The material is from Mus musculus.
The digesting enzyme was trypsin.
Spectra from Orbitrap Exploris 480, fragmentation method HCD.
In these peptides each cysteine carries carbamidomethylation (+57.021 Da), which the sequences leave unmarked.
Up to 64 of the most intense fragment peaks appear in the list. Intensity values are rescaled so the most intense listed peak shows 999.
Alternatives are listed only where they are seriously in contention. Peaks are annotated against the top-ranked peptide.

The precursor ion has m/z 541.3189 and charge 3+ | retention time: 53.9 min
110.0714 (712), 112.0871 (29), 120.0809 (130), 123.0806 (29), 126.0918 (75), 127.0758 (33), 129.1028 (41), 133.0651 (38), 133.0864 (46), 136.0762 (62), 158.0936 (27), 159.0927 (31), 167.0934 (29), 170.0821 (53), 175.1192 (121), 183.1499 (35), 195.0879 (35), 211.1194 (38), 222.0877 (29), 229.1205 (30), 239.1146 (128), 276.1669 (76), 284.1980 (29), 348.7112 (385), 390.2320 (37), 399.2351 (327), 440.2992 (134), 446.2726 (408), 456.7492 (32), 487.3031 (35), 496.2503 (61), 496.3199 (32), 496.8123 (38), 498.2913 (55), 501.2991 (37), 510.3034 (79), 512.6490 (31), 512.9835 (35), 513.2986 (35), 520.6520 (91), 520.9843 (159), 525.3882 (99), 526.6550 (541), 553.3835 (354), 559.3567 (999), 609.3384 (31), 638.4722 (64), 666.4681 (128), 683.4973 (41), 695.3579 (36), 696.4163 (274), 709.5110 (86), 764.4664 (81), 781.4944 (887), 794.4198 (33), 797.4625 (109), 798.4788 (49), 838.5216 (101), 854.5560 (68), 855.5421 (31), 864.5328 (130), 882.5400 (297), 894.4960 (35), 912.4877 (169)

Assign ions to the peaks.
* 175.1192 = y1
* 276.1669 = y2
* 440.2992 = b4
* 553.3835 = b5
* 666.4681 = b6
* 781.4944 = b7
* 882.5400 = b8
* 510.3034 = b9^2
* 158.0936 = y1-NH3
* 764.4664 = b7-NH3
* 864.5328 = b8-H2O
* 501.2991 = b9-H2O^2
* 525.3882 = a5
* 638.4722 = a6
* 284.1980 = int ILG
* 110.0714 = immonium H
* 112.0871 = immonium R-NH3

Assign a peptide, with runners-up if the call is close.
RILGLLDTHLK[+86.0004]TR
Estimated probability: 0.99
Other possibilities: n/a

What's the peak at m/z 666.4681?
m/z 666.4681 is b6: the first 6 residues (RILGLL), charge 1+.

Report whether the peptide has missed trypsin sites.
The missed-cleavage count is 1, with no cut after R1.

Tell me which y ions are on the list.
y1 and y2.